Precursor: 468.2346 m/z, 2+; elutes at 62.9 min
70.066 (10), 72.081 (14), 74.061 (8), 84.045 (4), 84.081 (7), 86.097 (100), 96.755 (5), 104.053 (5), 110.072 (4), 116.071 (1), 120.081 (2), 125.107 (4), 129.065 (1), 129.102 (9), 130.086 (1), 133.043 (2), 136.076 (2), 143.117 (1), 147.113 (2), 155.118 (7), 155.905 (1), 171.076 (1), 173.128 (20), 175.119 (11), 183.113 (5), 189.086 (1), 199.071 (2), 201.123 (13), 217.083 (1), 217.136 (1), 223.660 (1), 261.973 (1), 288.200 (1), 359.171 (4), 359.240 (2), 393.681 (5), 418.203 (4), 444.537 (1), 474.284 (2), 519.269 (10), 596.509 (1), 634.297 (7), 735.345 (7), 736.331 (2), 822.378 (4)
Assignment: LSTDC[Carbamidomethyl]AIR
Est. probability: 0.99
Theoretical neutral mass: 934.4542 Da
Intensity explained: 68%
From protein: Methyltransferase domain-containing protein (TRIADDRAFT_61335, B3SAP8)
Location: 235-242
Precursor neutral mass: 934.455 Da
Explained peaks: 175.119 y1 +R; 288.200 y2 +I; 359.240 y3 +A; 519.269 y4 +C[Carbamidomethyl]; 634.297 y5 +D; 735.345 y6 +T; 822.378 y7 +S; 201.123 b2 +LS; 359.171 y6-H2O++; 183.113 b2-H2O; 173.128 a2; 171.076 int. ST-H2O; 189.086 int. ST; 199.071 int. TD-H2O; 217.083 int. TD; 74.061 T immonium; 86.097 L/I immonium; 133.043 C(cam) immonium

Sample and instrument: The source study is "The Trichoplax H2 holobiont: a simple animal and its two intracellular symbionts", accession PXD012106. Organism(s): Trichoplax sp. H2. FASP digestion of pooled Trichoplax (10 or 30 animals), 0.8-3 ug peptide, nanoLC 75 cm C18 column with 460 min gradient, Q Exactive Plus. The digestion used trypsin. Ions fragmented via HCD.